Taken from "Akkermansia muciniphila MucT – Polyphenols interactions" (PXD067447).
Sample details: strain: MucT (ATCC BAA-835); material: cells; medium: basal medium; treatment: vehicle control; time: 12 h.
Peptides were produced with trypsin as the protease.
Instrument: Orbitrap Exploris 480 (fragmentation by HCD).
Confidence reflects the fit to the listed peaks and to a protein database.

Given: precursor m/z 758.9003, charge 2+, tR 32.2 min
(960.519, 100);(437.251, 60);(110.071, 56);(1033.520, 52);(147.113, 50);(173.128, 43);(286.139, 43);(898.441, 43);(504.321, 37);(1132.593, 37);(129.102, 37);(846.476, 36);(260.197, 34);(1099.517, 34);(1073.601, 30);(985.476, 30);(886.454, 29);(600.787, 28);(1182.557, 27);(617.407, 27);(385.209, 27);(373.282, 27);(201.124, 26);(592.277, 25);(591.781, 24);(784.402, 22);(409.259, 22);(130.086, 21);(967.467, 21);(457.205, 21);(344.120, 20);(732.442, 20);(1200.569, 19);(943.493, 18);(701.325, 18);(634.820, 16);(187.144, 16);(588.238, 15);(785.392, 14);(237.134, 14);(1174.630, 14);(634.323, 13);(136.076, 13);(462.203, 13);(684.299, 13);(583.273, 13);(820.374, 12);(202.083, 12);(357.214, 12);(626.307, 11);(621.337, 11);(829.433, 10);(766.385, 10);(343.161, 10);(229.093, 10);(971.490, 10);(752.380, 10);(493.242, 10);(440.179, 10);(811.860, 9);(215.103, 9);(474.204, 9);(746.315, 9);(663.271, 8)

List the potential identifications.
VDAVVFGEQLHRF - 99%

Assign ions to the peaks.
m/z 829.433: y6
m/z 886.454: y7
m/z 1033.520: y8
m/z 1132.593: y9
m/z 215.103: b2
m/z 286.139: b3
m/z 385.209: b4
m/z 357.214: a4
m/z 110.071: imm H

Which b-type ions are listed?
b2, b3 and b4.

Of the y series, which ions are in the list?
y6, y7, y8 and y9.

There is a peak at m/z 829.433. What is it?
m/z 829.433 = y6; the last 6 residues (EQLHRF), charge 1+.